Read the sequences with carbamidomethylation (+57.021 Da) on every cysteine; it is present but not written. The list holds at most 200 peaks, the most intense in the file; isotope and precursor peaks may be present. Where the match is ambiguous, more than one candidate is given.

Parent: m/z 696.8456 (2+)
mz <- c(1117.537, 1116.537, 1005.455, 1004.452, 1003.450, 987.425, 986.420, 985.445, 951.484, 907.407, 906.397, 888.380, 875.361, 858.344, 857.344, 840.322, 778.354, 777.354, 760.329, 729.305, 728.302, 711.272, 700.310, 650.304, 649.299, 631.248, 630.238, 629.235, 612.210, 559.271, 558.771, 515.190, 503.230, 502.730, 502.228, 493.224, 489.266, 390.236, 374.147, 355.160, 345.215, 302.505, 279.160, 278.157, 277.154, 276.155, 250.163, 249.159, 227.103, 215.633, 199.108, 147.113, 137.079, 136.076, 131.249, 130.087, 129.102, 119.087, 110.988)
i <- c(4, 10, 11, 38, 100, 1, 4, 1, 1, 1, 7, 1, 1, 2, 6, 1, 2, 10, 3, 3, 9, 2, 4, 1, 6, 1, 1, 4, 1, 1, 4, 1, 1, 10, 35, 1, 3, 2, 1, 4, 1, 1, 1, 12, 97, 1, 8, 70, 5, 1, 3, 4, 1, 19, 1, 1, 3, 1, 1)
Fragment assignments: 147.113 (y1), 276.155 (y2), 489.266 (y4), 649.299 (y5), 777.354 (y6), 906.397 (y7), 1003.450 (y8), 502.228 (y8^2), 1116.537 (y9), 558.771 (y9^2), 277.154 (b2), 390.236 (b3), 129.102 (y1-H2O), 130.087 (y1-NH3), 760.329 (y6-NH3), 888.380 (y7-H2O), 985.445 (y8-H2O), 986.420 (y8-NH3), 493.224 (y8-H2O^2), 249.159 (a2), 199.108 (internal PE-CO), 227.103 (internal PE), 355.160 (internal PEQ), 374.147 (internal CNV), 515.190 (internal PEQC), 629.235 (internal PEQCN), 728.302 (internal PEQCNV), 136.076 (immonium Y), 137.079 (immonium Y+i), 250.163 (a2+i), 278.157 (b2+i), 279.160 (b2+2i), 502.730 (y8^2+i), 503.230 (y8^2+2i), 559.271 (y9^2+i), 630.238 (internal PEQCN+i), 650.304 (y5+i), 729.305 (internal PEQCNV+i), 778.354 (y6+i), 907.407 (y7+i), 987.425 (y8-NH3+i), 1004.452 (y8+i), 1005.455 (y8+2i), 1117.537 (y9+i)
Best match: YLIPEQCNVEK - secure, 99%
Modifications: only the fixed ones
Formula: C61H97N15O20S
Calculated mass: 1391.6755 Da
Intensity explained: 95%
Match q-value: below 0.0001
From protein: SHSP domain-containing protein (100118132, A0A7M7G6A0)
Location: 143-153
Taxon: Nasonia vitripennis
Measured neutral mass: 1391.677 Da
Residues whose order the peaks leave open: Y1-L2, N8-V9

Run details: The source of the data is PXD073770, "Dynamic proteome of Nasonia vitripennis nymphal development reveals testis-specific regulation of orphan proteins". In terms of species, the sample is from Nasonia vitripennis. The proteins were cleaved with trypsin. Analysis was carried out on Q Exactive HF.